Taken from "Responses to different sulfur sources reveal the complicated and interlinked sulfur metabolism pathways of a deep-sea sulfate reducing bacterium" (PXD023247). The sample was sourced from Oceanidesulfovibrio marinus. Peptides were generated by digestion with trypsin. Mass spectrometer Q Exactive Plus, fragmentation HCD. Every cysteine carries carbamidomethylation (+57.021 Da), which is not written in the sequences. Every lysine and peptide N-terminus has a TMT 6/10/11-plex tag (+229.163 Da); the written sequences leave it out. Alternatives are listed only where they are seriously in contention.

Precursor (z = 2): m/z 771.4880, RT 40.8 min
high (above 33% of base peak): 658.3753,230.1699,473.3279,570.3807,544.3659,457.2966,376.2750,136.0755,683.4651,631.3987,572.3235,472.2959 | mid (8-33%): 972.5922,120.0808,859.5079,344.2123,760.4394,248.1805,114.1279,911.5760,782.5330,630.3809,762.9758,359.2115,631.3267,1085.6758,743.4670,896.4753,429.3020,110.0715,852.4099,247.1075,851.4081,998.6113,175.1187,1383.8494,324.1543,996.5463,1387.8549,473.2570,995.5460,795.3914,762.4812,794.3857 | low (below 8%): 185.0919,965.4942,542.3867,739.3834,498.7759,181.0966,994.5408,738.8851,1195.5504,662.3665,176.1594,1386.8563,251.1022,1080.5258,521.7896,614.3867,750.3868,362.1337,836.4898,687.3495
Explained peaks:
- 185.0919: int. SP
- 230.1699: tag ion
- 344.2123: b1
- 376.2750: y1
- 429.3020: a2
- 457.2966: b2
- 542.3867: a3
- 544.3659: y3
- 570.3807: b3
- 631.3987: y4
- 683.4651: b4
- 760.4394: y5
- 762.4812: prec-18^2+
- 762.9758: prec-17^2+
- 782.5330: b5
- 859.5079: y6
- 911.5760: b6
- 972.5922: y7
- 998.6113: b7
- 1085.6758: y8
Potential peptides:
1. NLIIVESPAK: firm
PTMs: only the fixed ones; Elemental formula: C65[13C]8H126N14[15N]2O19; Theoretical neutral mass: 1540.9594 Da; Precursor error: +1.3 ppm; Share of listed intensity explained: 46%; Backbone bonds with an ion: 8 of 9; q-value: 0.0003; Protein match: DNA topoisomerase 1 (topA, A0ABX6NIU0); Residues: 4-13; Taxon: Oceanidesulfovibrio marinus; Measured neutral mass: 1540.961 Da; Order not shown by the fragments: P8-A9